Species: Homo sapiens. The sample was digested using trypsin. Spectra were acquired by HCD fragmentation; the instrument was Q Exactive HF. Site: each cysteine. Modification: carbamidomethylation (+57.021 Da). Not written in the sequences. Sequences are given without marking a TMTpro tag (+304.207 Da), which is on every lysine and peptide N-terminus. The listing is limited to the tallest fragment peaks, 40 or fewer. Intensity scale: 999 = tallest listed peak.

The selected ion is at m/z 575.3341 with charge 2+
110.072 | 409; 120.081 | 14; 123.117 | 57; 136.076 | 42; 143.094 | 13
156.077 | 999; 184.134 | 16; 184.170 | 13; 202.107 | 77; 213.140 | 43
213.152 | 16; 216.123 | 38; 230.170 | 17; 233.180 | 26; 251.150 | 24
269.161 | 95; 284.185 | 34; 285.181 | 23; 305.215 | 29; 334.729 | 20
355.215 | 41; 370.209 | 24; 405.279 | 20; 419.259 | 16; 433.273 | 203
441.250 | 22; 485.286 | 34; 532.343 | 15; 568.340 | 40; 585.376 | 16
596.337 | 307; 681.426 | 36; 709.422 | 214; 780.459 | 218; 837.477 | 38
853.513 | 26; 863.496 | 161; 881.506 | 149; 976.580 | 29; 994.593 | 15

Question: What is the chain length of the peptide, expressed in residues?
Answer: Its length is 7 residues.

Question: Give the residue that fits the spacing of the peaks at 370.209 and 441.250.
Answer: The step is 71.041; alanine (A) has residue mass 71.037 and matches it.

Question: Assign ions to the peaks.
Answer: immonium H 110.072 | immonium Y 136.076 | y1 156.077 | y2-H2O 251.150 | y2 269.161 | intact tag 305.215 | y3 370.209 | a1 405.279 | b1 433.273 | y4 441.250 | a2 568.340 | b2 596.337 | a3 681.426 | b3 709.422 | b4 780.459 | a5 853.513 | b5-H2O 863.496 | b5 881.506 | b6-H2O 976.580 | b6 994.593

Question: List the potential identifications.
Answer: QYIATIH
Estimated probability: 99%
Other candidates: n/a

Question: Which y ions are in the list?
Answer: y1, y2, y3 and y4.

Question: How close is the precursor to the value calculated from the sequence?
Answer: theoretical_mz=575.3330; error=+1.9 ppm.